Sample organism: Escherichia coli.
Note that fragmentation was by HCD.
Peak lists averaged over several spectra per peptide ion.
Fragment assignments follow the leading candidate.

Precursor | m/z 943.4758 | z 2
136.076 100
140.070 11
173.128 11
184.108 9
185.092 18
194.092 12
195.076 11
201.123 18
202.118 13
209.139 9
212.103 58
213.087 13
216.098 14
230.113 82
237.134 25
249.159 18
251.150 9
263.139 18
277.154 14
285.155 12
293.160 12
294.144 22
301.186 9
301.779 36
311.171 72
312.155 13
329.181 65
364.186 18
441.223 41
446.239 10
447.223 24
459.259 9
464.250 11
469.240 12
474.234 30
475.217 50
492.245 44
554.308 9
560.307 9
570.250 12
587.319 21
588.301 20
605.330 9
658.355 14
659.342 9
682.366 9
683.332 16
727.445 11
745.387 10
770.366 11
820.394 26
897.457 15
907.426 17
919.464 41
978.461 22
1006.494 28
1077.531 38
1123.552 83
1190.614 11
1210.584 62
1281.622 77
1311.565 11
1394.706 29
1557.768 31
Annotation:
441.223	y3
554.308	y4
682.366	y5
897.457	y7
1123.552	y9
1210.584	y10
1281.622	y11
1394.706	y12
1557.768	y13
230.113	b2
329.181	b3
492.245	b4
605.330	b5
212.103	b2-18
213.087	b2-17
311.171	b3-18
312.155	b3-17
474.234	b4-18
475.217	b4-17
587.319	b5-18
588.301	b5-17
658.355	b6-18
659.342	b6-17
745.387	b7-18
202.118	a2
301.186	a3
464.250	a4
173.128	int. TV-28
185.092	int. SP
201.123	int. TV
209.139	int. HV-28
216.098	int. SQ
237.134	int. HV
249.159	int. YI-28
251.150	int. IH
263.139	int. VY
277.154	int. YI
364.186	int. TVY
570.250	int. PESQQ
683.332	int. PESQQI
136.076	imm(Y)
ID: QTVYIASPESQQIHVW
Estimated confidence: confident
Mods: none; Cleavages seen: 10 of 15; Species: Escherichia coli; Residues the ladder does not order: Q1-T2, P8-E9, S10-Q11, H14-W16